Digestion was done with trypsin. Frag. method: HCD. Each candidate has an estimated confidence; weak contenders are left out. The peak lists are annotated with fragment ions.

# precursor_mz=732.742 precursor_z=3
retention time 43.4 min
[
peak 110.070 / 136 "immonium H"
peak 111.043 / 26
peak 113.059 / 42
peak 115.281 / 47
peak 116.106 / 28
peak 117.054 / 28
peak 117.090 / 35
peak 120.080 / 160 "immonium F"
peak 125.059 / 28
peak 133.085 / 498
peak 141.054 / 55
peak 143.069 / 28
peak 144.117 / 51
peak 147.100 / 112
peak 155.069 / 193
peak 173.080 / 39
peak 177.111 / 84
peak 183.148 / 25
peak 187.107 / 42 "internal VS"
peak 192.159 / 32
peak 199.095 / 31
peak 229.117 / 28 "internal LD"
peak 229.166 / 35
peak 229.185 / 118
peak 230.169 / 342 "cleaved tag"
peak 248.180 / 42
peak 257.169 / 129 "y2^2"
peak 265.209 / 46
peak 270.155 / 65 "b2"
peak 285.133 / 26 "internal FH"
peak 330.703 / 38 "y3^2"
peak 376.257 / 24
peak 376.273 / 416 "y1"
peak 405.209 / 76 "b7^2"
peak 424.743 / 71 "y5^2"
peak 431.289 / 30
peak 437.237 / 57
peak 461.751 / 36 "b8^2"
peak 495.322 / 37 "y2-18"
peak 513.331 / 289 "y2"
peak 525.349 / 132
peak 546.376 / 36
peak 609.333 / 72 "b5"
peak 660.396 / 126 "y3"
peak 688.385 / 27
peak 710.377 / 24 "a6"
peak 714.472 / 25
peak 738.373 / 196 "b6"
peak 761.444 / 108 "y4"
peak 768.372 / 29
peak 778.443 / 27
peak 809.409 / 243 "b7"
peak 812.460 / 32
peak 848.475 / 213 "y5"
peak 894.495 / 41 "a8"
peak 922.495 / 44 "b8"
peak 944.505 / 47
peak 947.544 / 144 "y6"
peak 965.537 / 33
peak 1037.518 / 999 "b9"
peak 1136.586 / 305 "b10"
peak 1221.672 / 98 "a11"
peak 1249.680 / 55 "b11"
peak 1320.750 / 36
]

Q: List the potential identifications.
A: (+42.01)-ARPLEEALDVIVSTFHK(+229.16) (99%)

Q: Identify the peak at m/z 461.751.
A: m/z 461.751 is due to b8^2, that is, the first 8 residues (ARPLEEAL), charge 2+.